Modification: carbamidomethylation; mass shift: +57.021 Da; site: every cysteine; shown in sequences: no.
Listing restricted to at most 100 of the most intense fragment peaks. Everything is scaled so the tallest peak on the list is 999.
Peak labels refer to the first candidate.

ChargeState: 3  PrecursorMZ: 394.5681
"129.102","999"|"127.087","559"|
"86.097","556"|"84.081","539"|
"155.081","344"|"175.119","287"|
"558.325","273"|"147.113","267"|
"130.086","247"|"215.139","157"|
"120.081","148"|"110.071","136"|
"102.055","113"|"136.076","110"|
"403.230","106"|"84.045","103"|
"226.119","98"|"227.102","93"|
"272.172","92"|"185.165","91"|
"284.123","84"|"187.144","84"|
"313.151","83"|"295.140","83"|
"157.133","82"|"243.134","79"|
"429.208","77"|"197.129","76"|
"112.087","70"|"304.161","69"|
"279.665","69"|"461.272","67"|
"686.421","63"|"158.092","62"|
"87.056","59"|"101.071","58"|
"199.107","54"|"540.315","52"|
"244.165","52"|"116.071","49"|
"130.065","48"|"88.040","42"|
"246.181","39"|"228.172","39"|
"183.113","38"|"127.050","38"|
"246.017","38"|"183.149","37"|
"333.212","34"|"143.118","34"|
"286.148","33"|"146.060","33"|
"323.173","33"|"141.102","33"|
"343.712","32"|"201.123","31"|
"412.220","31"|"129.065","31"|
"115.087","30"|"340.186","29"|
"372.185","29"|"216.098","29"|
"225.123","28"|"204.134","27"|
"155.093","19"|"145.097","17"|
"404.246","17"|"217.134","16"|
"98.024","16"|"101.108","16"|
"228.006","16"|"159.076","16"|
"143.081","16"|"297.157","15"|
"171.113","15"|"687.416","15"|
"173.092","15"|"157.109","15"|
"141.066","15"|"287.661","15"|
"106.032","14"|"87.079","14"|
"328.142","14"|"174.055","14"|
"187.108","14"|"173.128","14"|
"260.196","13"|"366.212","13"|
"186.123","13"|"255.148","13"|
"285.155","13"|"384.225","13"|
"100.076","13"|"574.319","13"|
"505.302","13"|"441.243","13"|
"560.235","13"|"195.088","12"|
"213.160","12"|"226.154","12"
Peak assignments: y1 +K at 147.113 | y2 +V at 246.181 | y3 +S at 333.212 | y4 +A at 404.246 | y5 +G at 461.272 | y6 +P at 558.325 | y6++ at 279.665 | y7 +K at 686.421 | y7++ at 343.712 | b2 +GP at 155.081 | b3 +E at 284.123 | y1-H2O at 129.102 | y1-NH3 at 130.086 | y2-H2O at 228.172 | y6-H2O at 540.315 | y10-H2O++ at 505.302 | a2 at 127.087 | int. GAS at 216.098 | int. PGA at 226.119 | int. PGAS at 313.151 | int. PEL at 340.186 | int. PGASV at 412.220 | E-H2O immonium at 84.045 | K-NH3 immonium at 84.081 | L/I immonium at 86.097 | K immonium at 101.108 | E immonium at 102.055
Sequence: GPELVKPGASVK, 0.99
PTMs: none
Molecular formula: C53H92N14O16
Calculated monoisotopic mass: 1180.6816 Da
Matched intensity: 60%
Backbone bonds with an ion: 9 of 11
Neutral mass: 1180.682 Da
Residues the ladder does not order: G1-P2, L4-V5

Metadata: Organism of origin: Homo sapiens. Conditions of this sample: strain: MCF-7; material: nuclear extract; extract: immunoprecipitate. Protein digestion was performed with trypsin. These are HCD spectra acquired on Q Exactive.